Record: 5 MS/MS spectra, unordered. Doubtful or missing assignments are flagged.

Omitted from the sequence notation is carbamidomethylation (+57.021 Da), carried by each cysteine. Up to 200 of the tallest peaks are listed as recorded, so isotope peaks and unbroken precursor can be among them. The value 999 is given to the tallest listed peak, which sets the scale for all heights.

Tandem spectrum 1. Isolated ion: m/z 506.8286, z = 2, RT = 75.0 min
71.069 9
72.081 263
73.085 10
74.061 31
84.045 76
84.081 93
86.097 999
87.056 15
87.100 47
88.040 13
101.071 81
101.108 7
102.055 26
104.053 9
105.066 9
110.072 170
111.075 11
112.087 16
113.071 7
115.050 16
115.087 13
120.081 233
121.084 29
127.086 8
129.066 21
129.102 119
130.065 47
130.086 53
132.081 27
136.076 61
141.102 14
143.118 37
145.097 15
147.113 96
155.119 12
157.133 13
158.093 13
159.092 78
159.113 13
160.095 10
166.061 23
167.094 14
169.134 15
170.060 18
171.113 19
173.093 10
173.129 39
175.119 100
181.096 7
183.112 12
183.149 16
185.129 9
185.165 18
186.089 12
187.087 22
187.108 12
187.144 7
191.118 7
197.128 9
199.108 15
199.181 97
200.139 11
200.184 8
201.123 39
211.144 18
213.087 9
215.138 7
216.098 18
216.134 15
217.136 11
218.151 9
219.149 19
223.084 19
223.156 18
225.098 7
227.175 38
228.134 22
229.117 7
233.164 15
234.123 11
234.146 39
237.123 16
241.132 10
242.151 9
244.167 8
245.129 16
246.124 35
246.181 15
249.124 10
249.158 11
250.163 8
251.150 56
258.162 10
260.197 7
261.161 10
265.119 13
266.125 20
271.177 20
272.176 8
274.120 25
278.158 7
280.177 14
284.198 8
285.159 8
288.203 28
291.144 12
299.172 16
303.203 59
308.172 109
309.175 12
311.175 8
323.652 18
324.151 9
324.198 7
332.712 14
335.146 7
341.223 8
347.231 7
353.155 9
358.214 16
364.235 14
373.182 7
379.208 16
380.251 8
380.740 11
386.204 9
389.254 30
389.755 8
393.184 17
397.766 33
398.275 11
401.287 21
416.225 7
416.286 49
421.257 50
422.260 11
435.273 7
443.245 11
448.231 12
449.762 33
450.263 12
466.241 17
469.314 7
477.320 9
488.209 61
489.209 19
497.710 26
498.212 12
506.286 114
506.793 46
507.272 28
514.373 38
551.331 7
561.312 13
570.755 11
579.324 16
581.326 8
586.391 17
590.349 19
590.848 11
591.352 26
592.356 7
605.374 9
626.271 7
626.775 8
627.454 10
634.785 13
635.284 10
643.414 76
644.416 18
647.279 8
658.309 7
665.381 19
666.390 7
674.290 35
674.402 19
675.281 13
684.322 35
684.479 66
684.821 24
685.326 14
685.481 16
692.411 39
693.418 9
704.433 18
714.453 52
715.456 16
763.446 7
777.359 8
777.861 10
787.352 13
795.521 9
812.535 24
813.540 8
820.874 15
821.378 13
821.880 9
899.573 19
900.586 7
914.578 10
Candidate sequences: {"LSQGILIIR": 0.99}
Modified residues: none; Formula: C46H85N13O12; Matched intensity: 29%; Taxon: Homo sapiens; Stretches of unproven order: none
Fragment ions:
| m/z | ion |
|---|---|
| 175.119 | y1 |
| 288.203 | y2 |
| 401.287 | y3 |
| 514.373 | y4 |
| 627.454 | y5 |
| 684.479 | y6 |
| 812.535 | y7 |
| 899.573 | y8 |
| 201.123 | b2 |
| 386.204 | b4 |
| 158.093 | y1-NH3 |
| 271.177 | y2-NH3 |
| 183.112 | b2-H2O |
| 311.175 | b3-H2O |
| 173.129 | a2 |
| 284.198 | int. GIL |
| 299.172 | int. QGI |
| 84.045 | Q-NH3 immonium |
| 86.097 | L/I immonium |
| 101.071 | Q immonium |
| 112.087 | R-NH3 immonium |
| 87.100 | L/I immonium isotope |
| 685.481 | y6 isotope |
| 813.540 | y7 isotope |

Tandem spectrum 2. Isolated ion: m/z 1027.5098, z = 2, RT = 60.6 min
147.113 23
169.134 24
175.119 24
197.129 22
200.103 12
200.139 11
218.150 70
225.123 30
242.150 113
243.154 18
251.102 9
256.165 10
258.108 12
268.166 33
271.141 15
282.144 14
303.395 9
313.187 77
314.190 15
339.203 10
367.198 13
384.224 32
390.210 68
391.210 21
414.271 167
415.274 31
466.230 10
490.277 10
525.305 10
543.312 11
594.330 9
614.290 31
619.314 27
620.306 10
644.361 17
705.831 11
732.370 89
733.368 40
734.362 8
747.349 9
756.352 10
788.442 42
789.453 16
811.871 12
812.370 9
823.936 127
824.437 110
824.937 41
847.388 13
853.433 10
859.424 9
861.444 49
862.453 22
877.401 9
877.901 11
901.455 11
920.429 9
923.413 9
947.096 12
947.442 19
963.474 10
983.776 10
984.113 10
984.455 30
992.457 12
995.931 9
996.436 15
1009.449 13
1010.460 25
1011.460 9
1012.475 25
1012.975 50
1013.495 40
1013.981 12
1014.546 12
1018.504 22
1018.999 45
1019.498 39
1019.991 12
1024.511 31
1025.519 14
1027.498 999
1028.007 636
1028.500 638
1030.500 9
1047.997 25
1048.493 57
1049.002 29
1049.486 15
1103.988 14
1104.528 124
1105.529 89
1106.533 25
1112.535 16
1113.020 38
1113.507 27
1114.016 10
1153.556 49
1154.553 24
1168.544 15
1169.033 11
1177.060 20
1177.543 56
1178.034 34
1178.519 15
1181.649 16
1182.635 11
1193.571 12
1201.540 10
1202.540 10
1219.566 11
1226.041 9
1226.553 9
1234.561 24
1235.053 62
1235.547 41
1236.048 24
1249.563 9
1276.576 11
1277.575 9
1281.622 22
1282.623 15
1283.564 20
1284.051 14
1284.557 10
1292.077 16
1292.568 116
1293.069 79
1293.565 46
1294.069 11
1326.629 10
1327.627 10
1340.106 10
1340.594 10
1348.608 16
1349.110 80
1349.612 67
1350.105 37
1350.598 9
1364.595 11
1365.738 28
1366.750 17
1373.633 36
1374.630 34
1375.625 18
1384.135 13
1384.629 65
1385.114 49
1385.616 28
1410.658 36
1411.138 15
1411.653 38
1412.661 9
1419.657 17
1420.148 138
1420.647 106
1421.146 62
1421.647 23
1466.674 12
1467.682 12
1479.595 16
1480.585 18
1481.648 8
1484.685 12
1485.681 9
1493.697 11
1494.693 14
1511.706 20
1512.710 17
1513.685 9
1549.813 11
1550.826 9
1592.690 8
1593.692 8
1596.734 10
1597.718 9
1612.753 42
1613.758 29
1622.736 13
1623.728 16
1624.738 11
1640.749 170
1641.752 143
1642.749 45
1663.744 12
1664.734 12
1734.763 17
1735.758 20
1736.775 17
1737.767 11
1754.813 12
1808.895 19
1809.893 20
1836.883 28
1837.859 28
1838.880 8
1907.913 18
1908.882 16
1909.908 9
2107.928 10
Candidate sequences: {"RAYVEIEYEQETEPVAK": 0.99}
Modified residues: none; Formula: C91H140N22O32; Matched intensity: 19%; Taxon: Homo sapiens; Stretches of unproven order: R1-V4, I6-E7, P14-V15
Fragment ions:
| m/z | ion |
|---|---|
| 147.113 | y1 |
| 218.150 | y2 |
| 414.271 | y4 |
| 543.312 | y5 |
| 644.361 | y6 |
| 901.455 | y8 |
| 1030.500 | y9 |
| 1193.571 | y10 |
| 490.277 | b4 |
| 619.314 | b5 |
| 861.444 | b7 |
| 1024.511 | b8 |
| 1153.556 | b9 |
| 1281.622 | b10 |
| 1410.658 | b11 |
| 705.831 | b11 2+ |
| 1511.706 | b12 |
| 756.352 | b12 2+ |
| 1640.749 | b13 |
| 1836.883 | b15 |
| 1907.913 | b16 |
| 200.139 | y2-H2O |
| 525.305 | y5-H2O |
| 1493.697 | b12-H2O |
| 1494.693 | b12-NH3 |
| 747.349 | b12-H2O 2+ |
| 1622.736 | b13-H2O |
| 1623.728 | b13-NH3 |
| 811.871 | b13-H2O 2+ |
| 1612.753 | a13 |
| 1018.504 | p-H2O 2+ |
| 1018.999 | p-NH3 2+ |
| 268.166 | int. PVA |
| 415.274 | y4 isotope |
| 812.370 | b13-H2O 2+ isotope |
| 862.453 | b7 isotope |
| 1019.498 | p-NH3 2+ isotope |
| 1019.991 | p-NH3 2+ 2nd isotope |
| 1025.519 | b8 isotope |
| 1154.553 | b9 isotope |
| 1282.623 | b10 isotope |
| 1411.653 | b11 isotope |
| 1412.661 | b11 2nd isotope |
| 1512.710 | b12 isotope |
| 1613.758 | a13 isotope |
| 1624.738 | b13-NH3 isotope |
| 1641.752 | b13 isotope |
| 1642.749 | b13 2nd isotope |

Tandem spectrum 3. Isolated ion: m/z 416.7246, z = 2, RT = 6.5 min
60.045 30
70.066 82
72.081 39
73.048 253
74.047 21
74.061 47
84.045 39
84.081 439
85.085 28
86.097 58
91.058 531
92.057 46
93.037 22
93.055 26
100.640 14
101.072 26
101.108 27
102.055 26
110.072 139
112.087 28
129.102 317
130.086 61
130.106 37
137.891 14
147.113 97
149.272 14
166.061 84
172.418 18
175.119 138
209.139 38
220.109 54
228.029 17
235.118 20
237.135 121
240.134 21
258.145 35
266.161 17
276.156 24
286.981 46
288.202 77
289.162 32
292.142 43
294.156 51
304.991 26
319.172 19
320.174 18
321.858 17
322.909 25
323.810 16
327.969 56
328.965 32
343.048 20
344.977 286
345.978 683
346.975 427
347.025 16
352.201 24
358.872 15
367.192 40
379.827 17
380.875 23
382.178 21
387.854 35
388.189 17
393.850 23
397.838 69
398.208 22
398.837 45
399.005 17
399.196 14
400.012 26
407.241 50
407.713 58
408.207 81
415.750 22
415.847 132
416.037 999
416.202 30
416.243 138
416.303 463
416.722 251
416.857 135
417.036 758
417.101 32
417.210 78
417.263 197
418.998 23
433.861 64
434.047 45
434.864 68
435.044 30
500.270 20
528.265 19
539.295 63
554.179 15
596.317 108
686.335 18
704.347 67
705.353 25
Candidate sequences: {"KEIEGEK": 0.50, "KPTTEEK": 0.25, "KEEAEVK": 0.10}
Different peptides fit this precursor.
Fragment ions (best match):
| m/z | ion |
|---|---|
| 147.113 | y1 |
| 276.156 | y2 |
| 704.347 | y6 |
| 258.145 | b2 |
| 500.270 | b4 |
| 686.335 | b6 |
| 129.102 | y1-H2O |
| 130.086 | y1-NH3 |
| 240.134 | b2-H2O |
| 101.108 | a1 |
| 416.722 | p 2+ |
| 84.045 | E-H2O immonium |
| 84.081 | K-NH3 immonium |
| 86.097 | L/I immonium |
| 102.055 | E immonium |
| 85.085 | K-NH3 immonium isotope |
| 130.106 | y1-H2O isotope |
| 705.353 | y6 isotope |

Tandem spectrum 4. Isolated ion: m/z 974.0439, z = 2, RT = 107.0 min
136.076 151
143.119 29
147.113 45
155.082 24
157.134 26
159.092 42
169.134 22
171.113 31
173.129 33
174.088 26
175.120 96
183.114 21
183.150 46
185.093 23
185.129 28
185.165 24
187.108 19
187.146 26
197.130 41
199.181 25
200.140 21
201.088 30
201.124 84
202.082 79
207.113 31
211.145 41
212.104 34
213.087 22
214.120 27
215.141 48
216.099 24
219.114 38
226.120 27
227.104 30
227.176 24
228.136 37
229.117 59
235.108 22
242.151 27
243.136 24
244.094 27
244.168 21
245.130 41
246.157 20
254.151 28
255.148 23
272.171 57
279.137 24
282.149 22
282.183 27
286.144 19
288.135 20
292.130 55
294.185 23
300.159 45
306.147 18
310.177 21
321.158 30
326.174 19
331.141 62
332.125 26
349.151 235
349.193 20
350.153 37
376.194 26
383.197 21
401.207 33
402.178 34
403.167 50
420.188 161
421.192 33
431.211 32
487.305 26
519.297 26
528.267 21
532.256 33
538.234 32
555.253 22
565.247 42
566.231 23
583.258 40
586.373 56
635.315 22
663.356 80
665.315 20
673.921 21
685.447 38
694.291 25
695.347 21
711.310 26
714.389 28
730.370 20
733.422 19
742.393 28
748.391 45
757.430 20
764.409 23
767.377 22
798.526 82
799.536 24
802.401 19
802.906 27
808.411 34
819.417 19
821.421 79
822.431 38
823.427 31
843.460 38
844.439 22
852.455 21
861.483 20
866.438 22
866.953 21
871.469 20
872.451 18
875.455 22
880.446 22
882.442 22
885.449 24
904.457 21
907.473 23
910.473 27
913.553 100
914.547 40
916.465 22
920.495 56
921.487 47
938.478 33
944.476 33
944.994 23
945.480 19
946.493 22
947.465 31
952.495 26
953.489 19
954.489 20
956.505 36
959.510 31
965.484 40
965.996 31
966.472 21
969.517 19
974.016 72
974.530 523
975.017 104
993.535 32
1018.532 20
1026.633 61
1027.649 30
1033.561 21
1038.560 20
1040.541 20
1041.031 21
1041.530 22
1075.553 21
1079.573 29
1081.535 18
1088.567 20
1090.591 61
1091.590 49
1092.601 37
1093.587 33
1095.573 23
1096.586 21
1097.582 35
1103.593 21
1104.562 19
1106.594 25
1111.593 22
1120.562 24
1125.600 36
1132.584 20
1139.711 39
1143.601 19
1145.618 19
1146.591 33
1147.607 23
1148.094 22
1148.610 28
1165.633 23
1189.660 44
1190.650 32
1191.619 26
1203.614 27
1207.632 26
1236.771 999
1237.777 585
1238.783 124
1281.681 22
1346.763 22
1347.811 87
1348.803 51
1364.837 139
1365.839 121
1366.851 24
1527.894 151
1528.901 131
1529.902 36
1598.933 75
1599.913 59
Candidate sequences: {"NSFAYQPLLDLVVQLAR": 0.99}
Modified residues: none; Formula: C90H143N23O25; Matched intensity: 50%; Taxon: Homo sapiens; Stretches of unproven order: N1-S2, Q14-L15
Fragment ions:
| m/z | ion |
|---|---|
| 175.120 | y1 |
| 246.157 | y2 |
| 487.305 | y4 |
| 586.373 | y5 |
| 685.447 | y6 |
| 798.526 | y7 |
| 913.553 | y8 |
| 1026.633 | y9 |
| 1139.711 | y10 |
| 1236.771 | y11 |
| 1364.837 | y12 |
| 1527.894 | y13 |
| 1598.933 | y14 |
| 202.082 | b2 |
| 349.151 | b3 |
| 420.188 | b4 |
| 583.258 | b5 |
| 711.310 | b6 |
| 1347.811 | y12-NH3 |
| 673.921 | y12-H2O 2+ |
| 331.141 | b3-H2O |
| 332.125 | b3-NH3 |
| 402.178 | b4-H2O |
| 403.167 | b4-NH3 |
| 565.247 | b5-H2O |
| 566.231 | b5-NH3 |
| 694.291 | b6-NH3 |
| 174.088 | a2 |
| 321.158 | a3 |
| 157.134 | int. LA-CO |
| 183.150 | int. PL-CO |
| 185.129 | int. LA |
| 199.181 | int. LL-CO |
| 200.140 | int. VQ-CO |
| 201.124 | int. LD-CO |
| 207.113 | int. SF-CO |
| 211.145 | int. PL |
| 219.114 | int. FA |
| 226.120 | int. QP |
| 227.176 | int. LL |
| 228.136 | int. VQ |
| 229.117 | int. LD |
| 235.108 | int. SF |
| 242.151 | int. QL |
| 288.135 | int. SFA-H2O |
| 292.130 | int. YQ |
| 306.147 | int. SFA |
| 136.076 | Y immonium |
| 350.153 | b3 isotope |
| 421.192 | b4 isotope |
| 799.536 | y7 isotope |
| 1237.777 | y11 isotope |
| 1238.783 | y11 2nd isotope |
| 1365.839 | y12 isotope |
| 1366.851 | y12 2nd isotope |
| 1528.901 | y13 isotope |
| 1529.902 | y13 2nd isotope |

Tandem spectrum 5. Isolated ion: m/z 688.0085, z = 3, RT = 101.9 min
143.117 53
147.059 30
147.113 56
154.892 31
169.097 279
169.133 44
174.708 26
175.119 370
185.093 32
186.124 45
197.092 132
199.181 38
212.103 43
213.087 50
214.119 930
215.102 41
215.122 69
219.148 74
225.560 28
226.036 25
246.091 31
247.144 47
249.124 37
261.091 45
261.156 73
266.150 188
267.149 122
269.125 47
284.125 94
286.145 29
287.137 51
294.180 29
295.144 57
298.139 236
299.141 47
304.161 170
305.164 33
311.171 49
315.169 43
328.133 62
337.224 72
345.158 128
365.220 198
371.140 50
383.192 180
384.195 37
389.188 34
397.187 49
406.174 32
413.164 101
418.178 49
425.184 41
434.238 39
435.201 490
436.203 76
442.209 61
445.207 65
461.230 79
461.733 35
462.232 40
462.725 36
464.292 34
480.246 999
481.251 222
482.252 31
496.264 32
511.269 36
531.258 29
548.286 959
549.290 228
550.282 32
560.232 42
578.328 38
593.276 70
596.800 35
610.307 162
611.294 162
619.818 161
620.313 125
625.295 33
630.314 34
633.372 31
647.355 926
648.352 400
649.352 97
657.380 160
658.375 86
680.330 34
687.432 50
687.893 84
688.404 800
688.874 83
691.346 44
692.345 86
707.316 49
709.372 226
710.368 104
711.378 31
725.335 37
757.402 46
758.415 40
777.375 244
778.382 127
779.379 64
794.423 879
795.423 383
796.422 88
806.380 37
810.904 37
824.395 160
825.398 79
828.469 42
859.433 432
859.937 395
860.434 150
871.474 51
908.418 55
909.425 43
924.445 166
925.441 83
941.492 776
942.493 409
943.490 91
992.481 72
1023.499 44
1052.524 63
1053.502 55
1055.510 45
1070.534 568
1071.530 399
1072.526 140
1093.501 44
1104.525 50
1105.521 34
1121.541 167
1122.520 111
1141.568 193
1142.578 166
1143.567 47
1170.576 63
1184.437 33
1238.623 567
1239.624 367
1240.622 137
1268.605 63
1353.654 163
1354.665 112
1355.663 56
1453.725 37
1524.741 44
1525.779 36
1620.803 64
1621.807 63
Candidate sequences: {"VNMPPAVDPAEFFVLMER": 0.99}
Modified residues: none; Formula: C94H144N22O26S2; Matched intensity: 78%; Taxon: Homo sapiens; Stretches of unproven order: V1-N2, P5-A6
Fragment ions:
| m/z | ion |
|---|---|
| 175.119 | y1 |
| 304.161 | y2 |
| 435.201 | y3 |
| 548.286 | y4 |
| 647.355 | y5 |
| 794.423 | y6 |
| 941.492 | y7 |
| 1070.534 | y8 |
| 1141.568 | y9 |
| 1238.623 | y10 |
| 619.818 | y10 2+ |
| 1353.654 | y11 |
| 1620.803 | y14 |
| 810.904 | y14 2+ |
| 859.433 | y15 2+ |
| 214.119 | b2 |
| 345.158 | b3 |
| 442.209 | b4 |
| 610.307 | b6 |
| 709.372 | b7 |
| 824.395 | b8 |
| 992.481 | b10 |
| 1121.541 | b11 |
| 1268.605 | b12 |
| 287.137 | y2-NH3 |
| 418.178 | y3-NH3 |
| 531.258 | y4-NH3 |
| 1052.524 | y8-H2O |
| 1053.502 | y8-NH3 |
| 611.294 | y10-NH3 2+ |
| 197.092 | b2-NH3 |
| 328.133 | b3-NH3 |
| 425.184 | b4-NH3 |
| 593.276 | b6-NH3 |
| 692.345 | b7-NH3 |
| 806.380 | b8-H2O |
| 186.124 | a2 |
| 169.097 | int. PA |
| 185.093 | int. DP-CO |
| 213.087 | int. DP |
| 215.102 | int. VD |
| 219.148 | int. FV-CO |
| 246.091 | int. NM |
| 247.144 | int. FV |
| 261.091 | int. ME |
| 266.150 | int. PPA |
| 267.149 | int. FF-CO |
| 284.125 | int. DPA |
| 295.144 | int. FF |
| 298.139 | int. PAE |
| 365.220 | int. PPAV |
| 383.192 | int. PAVD |
| 397.187 | int. MPPA |
| 413.164 | int. DPAE |
| 445.207 | int. PAEF |
| 480.246 | int. PPAVD |
| 691.346 | int. PAEFFV |
| 215.122 | b2 isotope |
| 299.141 | int. PAE isotope |
| 305.164 | y2 isotope |
| 384.195 | int. PAVD isotope |
| 436.203 | y3 isotope |
| 481.251 | int. PPAVD isotope |
| 482.252 | int. PPAVD 2nd isotope |
| 549.290 | y4 isotope |
| 648.352 | y5 isotope |
| 649.352 | y5 2nd isotope |
| 795.423 | y6 isotope |
| 796.422 | y6 2nd isotope |
| 825.398 | b8 isotope |
| 859.937 | y15 2+ isotope |
| 860.434 | y15 2+ 2nd isotope |
| 942.493 | y7 isotope |
| 943.490 | y7 2nd isotope |
| 1071.530 | y8 isotope |
| 1072.526 | y8 2nd isotope |
| 1142.578 | y9 isotope |
| 1239.624 | y10 isotope |
| 1240.622 | y10 2nd isotope |
| 1354.665 | y11 isotope |
| 1355.663 | y11 2nd isotope |
| 1621.807 | y14 isotope |

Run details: Organism of origin: Homo sapiens. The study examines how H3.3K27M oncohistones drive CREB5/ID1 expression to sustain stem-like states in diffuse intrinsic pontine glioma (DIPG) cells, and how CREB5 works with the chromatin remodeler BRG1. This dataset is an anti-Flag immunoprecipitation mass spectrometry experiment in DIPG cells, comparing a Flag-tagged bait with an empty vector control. The protease used was trypsin. Mass spectrometer: Q Exactive HF. Fragmentation method: HCD.